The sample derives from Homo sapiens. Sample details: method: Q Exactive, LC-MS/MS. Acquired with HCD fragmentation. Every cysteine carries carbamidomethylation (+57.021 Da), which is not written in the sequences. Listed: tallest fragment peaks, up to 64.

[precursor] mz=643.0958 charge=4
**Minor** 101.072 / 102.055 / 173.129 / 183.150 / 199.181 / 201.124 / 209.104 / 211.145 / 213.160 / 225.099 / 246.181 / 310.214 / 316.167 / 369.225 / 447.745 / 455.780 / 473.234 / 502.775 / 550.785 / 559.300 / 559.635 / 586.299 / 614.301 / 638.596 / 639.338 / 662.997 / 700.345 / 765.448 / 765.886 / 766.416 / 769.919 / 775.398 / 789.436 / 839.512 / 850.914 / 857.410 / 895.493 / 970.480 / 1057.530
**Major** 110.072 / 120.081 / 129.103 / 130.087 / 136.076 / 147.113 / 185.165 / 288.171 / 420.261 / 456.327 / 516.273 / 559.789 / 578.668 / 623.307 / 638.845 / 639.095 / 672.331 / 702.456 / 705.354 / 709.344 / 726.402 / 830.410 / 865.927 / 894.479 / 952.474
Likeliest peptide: SLRAISHEHSPSDLEAHFVPLVK (confidence 99%)
Chemical formula: C115H181N33O34
Precursor mass error: +3.6 ppm
Intensity explained: 77%
Organism: Homo sapiens
Observed mass: 2568.354 Da
Order taken from the database: S1-L2, R3-H7, P11-D13, P20-L21
Interpreted peaks: 147.113: y1, 246.181: y2, 702.456: y6, 839.512: y7, 420.261: y7++, 455.780: y8++, 726.402: y13++, 769.919: y14++, 559.300: y15+++, 201.124: b2, 765.448: b7, 894.479: b8, 447.745: b8++, 516.273: b9++, 559.789: b10++, 709.344: b13++, 473.234: b13+++, 765.886: b14++, 830.410: b15++, 865.927: b16++, 623.307: b17+++, 672.331: b18+++, 1057.530: b19++, 705.354: b19+++, 775.398: b21+++, 129.103: y1-H2O, 130.087: y1-NH3, 550.785: b10-H2O++, 700.345: b13-H2O++, 857.410: b16-NH3++, 173.129: a2, 638.596: p-H2O++++, 638.845: p-NH3++++, 183.150: int PL-CO, 185.165: int LV-CO, 209.104: int AH, 211.145: int PL, 213.160: int LV, 225.099: int SH, 310.214: int VPL, 102.055: E immonium, 110.072: H immonium, 120.081: F immonium, 559.635: y15+++ isotope, 639.095: p-NH3++++ isotope